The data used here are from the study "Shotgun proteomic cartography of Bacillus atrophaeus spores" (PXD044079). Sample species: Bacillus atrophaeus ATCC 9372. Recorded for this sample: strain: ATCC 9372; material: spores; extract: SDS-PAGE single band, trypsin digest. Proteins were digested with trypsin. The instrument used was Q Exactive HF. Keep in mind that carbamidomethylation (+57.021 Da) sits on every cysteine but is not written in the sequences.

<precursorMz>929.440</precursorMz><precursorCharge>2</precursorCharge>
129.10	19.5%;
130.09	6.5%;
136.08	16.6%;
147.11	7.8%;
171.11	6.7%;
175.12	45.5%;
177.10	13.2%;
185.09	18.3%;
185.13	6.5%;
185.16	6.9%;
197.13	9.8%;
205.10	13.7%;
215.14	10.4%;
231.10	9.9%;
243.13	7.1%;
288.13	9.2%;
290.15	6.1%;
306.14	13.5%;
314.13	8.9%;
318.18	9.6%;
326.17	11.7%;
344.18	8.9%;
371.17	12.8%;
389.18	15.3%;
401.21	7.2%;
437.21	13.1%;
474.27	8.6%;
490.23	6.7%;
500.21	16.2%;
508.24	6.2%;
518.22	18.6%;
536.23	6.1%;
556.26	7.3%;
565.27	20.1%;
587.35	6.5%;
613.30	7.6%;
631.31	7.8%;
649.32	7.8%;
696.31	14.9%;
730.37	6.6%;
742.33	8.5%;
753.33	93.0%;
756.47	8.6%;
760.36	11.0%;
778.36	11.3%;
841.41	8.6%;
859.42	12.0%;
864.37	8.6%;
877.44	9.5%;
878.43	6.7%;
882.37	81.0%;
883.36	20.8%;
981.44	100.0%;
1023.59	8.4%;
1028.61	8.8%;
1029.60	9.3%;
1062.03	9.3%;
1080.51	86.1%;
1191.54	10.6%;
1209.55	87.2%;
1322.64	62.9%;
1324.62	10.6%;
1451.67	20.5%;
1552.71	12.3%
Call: GFTTELEVVEGMQFDR (prob. 0.99)
Formula: C81H124N20O28S
Theoretical neutral mass: 1856.8615 Da
Intensity explained: 73%
Bonds covered: 14 of 15
Species: Bacillus atrophaeus
Order taken from the database: G1-F2
Interpreted peaks: 981.44 = y8; 753.33 = y6; 1209.55 = y10; 1080.51 = y9; 882.37 = y7; 1322.64 = y11; 175.12 = y1; 1451.67 = y12; 565.27 = y4; 518.22 = b5-18; 389.18 = b4-18; 696.31 = y5; 205.10 = b2; 306.14 = b3; 177.10 = a2; 437.21 = y3; 1552.71 = y13; 859.42 = b8-18; 326.17 = internal TEL-18; 778.36 = b7; 760.36 = b7-18; 1191.54 = y10-18; 215.14 = internal EL-28; 231.10 = internal TE; 288.13 = b3-18; 344.18 = internal TEL; 864.37 = y7-18; 649.32 = b6; 631.31 = b6-18; 243.13 = internal EL; 290.15 = y2; 536.23 = b5